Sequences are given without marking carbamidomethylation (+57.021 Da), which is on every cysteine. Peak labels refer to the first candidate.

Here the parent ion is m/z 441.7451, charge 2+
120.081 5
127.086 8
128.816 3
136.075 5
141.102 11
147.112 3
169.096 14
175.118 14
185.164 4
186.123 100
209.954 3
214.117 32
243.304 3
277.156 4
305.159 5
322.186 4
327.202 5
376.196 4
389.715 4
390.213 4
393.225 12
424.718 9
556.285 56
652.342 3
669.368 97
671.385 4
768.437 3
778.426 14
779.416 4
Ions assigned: y1 at 175.118 | y2 at 322.186 | y3 at 393.225 | y4 at 556.285 | y5 at 669.368 | y6 at 768.437 | b2 at 214.117 | b3 at 327.202 | y2-17 at 305.159 | y3-17 at 376.196 | y5-17 at 652.342 | a2 at 186.123 | imm. F at 120.081 | imm. Y at 136.075
Top candidate: NVLYAFR (confidence 99%)
Modifications: none
Monoisotopic mass: 881.4759 Da
Explained intensity: 79%
Backbone bonds with an ion: 6 of 6
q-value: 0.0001
Taxon: Caenorhabditis elegans
Neutral mass: 881.476 Da

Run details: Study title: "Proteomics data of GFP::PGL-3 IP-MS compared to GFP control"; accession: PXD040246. Origin (species): Caenorhabditis elegans. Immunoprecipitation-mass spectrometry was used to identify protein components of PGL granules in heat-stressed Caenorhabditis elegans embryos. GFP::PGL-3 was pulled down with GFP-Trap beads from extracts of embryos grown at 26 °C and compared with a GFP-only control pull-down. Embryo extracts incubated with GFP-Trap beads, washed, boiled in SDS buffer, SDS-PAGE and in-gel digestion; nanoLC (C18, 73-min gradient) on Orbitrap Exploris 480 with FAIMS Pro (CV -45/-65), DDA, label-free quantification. Proteins were proteolysed with trypsin. Acquisition: HCD on Orbitrap Exploris 480.